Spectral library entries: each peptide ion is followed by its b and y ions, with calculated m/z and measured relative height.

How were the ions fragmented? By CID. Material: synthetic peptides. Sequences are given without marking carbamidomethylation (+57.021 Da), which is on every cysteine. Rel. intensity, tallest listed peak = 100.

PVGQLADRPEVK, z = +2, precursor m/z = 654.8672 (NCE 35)
197.128 = 4 b2
246.181 = 16 y2
254.150 = 6 b3
375.224 = 4 y3
382.208 = 13 b4
464.267 = 1 y8++
467.759 = 9 b9++
472.277 = 16 y4
495.293 = 10 b5
528.296 = 3 y9++
532.280 = 49 b10++
556.807 = 77 y10++
566.330 = 10 b6
581.814 = 26 b11++
606.341 = 22 y11++
628.378 = 100 y5
681.357 = 62 b7
743.405 = 20 y6
814.442 = 39 y7
837.458 = 20 b8
927.526 = 26 y8
934.510 = 7 b9
1055.584 = 4 y9
1063.553 = 52 b10
1112.606 = 33 y10
1162.621 = 28 b11
1211.674 = 3 y11

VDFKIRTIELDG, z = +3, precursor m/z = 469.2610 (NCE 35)
191.066 = 8 y2
215.103 = 5 b2
304.150 = 2 y3
380.229 = 2 b6++
433.193 = 5 y4
487.295 = 17 b8++
551.816 = 30 b9++
596.340 = 11 y10++
608.358 = 51 b10++
653.854 = 4 y11++
665.872 = 100 b11++

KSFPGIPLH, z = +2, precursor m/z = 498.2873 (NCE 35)
156.077 = 53 y1
216.134 = 6 b2
240.152 = 1 y4++
269.161 = 6 y2
315.684 = 2 b6++
317.190 = 10 y6++
363.203 = 20 b3
364.211 = 6 b7++
366.214 = 96 y3
390.724 = 13 y7++
460.255 = 6 b4
479.298 = 11 y4
517.277 = 2 b5
536.319 = 13 y5
630.361 = 58 b6
633.372 = 100 y6
727.414 = 4 b7
780.440 = 31 y7
840.498 = 96 b8
867.472 = 61 y8

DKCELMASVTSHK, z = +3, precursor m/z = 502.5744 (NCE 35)
147.113 = 2 y1
236.629 = 4 y4++
244.129 = 7 b2
284.172 = 5 y2
286.164 = 10 y5++
323.647 = 4 b5++
329.680 = 26 y6++
365.198 = 33 y7++
371.204 = 20 y3
389.167 = 13 b6++
404.160 = 5 b3
424.686 = 15 b7++
430.718 = 17 y8++
468.202 = 16 b8++
472.251 = 100 y4
487.260 = 12 y9++
517.736 = 2 b9++
533.202 = 11 b4
551.782 = 12 y10++
568.260 = 7 b10++
571.320 = 44 y5
611.776 = 8 b11++
631.797 = 95 y11++
646.286 = 45 b5
658.352 = 80 y6
680.305 = 18 b12++
695.844 = 1 y12++
729.389 = 64 y7
777.327 = 29 b6
848.364 = 19 b7
860.429 = 11 y8
935.396 = 11 b8
973.514 = 2 y9
1034.464 = 2 b9

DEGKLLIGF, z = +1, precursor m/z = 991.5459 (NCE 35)
430.193 = 5 b4
543.277 = 14 b5
656.361 = 34 b6
690.455 = 3 y6
747.476 = 8 y7
769.445 = 100 b7
826.467 = 19 b8
876.519 = 8 y8

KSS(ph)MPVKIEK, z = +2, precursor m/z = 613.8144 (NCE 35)
216.134 = 21 b2
276.155 = 17 y2
306.117 = 2 b5++
308.705 = 3 y5++
355.651 = 10 b6++
357.231 = 7 y6++
383.133 = 9 b3
389.239 = 40 y3
422.752 = 4 y7++
476.240 = 3 b8++
506.251 = 12 y8++
514.173 = 19 b4
517.334 = 26 y4
540.762 = 46 b9++
549.767 = 84 y9++
710.294 = 11 b6
713.456 = 100 y6
838.389 = 23 b7
844.496 = 69 y7
951.473 = 13 b8
1011.494 = 18 y8
1080.516 = 34 b9
1098.526 = 33 y9